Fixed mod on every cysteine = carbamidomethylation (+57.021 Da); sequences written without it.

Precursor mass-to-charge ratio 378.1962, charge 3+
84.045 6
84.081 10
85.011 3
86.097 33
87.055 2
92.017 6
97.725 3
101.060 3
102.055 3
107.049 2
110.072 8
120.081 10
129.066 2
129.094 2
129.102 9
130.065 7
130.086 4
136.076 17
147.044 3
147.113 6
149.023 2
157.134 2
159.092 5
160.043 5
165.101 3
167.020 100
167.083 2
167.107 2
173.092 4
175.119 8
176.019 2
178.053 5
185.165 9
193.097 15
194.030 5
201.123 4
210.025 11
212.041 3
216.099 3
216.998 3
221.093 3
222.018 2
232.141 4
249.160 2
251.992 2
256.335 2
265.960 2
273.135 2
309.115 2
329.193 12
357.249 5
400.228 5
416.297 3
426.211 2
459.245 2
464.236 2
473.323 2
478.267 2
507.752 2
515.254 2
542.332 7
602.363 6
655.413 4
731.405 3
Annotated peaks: immonium E-H2O at 84.045, immonium K-NH3 at 84.081, immonium L/I at 86.097, immonium N at 87.055, immonium E at 102.055, y(1)-H2O at 129.102, y(1)-NH3 at 130.086, y(1) at 147.113, immonium W at 159.092, b(2) at 216.099, y(3) at 416.297, y(7)++ at 459.245, y(4) at 473.323, y(8)-NH3++ at 507.752, y(5) at 602.363, y(6) at 731.405
Match: TNWEEGLRK
Confidence: 0.99
Chemical formula: C49H77N15O16
Theoretical neutral mass: 1131.5673 Da
Explained intensity: 24%
Backbone bonds with an ion: 6 of 8
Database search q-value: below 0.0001
Neutral mass: 1131.567 Da
Order not fixed by the main ion series: T1-N2, L7-R8

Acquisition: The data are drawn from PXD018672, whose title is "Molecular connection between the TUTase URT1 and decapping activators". Origin (species): Arabidopsis thaliana. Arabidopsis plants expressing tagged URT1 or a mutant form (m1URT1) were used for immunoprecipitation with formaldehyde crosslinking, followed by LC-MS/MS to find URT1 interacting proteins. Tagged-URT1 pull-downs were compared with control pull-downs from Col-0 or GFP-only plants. The peptides come from proteins digested with trypsin.